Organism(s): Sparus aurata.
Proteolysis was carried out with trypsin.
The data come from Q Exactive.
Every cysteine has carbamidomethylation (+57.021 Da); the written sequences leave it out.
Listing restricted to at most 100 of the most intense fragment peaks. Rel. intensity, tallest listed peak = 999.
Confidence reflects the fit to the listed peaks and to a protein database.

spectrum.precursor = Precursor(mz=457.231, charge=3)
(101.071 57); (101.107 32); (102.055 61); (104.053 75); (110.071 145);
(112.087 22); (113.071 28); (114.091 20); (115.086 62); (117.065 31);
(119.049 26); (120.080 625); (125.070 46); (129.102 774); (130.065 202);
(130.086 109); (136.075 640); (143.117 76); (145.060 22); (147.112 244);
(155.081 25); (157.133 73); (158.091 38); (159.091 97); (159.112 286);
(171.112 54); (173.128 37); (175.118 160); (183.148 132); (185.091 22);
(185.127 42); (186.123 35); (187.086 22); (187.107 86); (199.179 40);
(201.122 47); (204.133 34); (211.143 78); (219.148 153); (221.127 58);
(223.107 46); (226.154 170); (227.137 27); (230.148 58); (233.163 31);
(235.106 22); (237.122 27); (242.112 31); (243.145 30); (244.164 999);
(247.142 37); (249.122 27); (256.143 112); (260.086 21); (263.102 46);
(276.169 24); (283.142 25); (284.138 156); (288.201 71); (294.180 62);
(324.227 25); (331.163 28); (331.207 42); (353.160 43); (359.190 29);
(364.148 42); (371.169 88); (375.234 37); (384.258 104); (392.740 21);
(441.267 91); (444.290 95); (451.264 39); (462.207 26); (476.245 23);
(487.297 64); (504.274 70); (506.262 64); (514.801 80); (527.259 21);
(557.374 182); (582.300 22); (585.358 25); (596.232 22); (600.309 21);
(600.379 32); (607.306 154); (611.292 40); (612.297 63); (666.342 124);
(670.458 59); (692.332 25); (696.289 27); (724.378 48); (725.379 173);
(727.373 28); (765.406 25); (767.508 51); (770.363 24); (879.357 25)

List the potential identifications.
TKPWSYTFDPK 0.99

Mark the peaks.
101.107 → immonium K
120.080 → immonium F
129.102 → y1-H2O
130.086 → y1-NH3
136.075 → immonium Y
147.112 → y1
159.091 → immonium W
226.154 → y2-H2O
227.137 → y2-NH3
230.148 → b2
244.164 → y2
353.160 → int PWS-H2O
359.190 → y3
364.148 → int TFD
371.169 → int PWS
506.262 → y4
582.300 → b5-H2O
600.309 → b5
607.306 → y5
770.363 → y6

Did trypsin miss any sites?
No missed cleavages.

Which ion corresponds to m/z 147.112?
The ion y1 accounts for m/z 147.112: the last residue (K), charge 1+.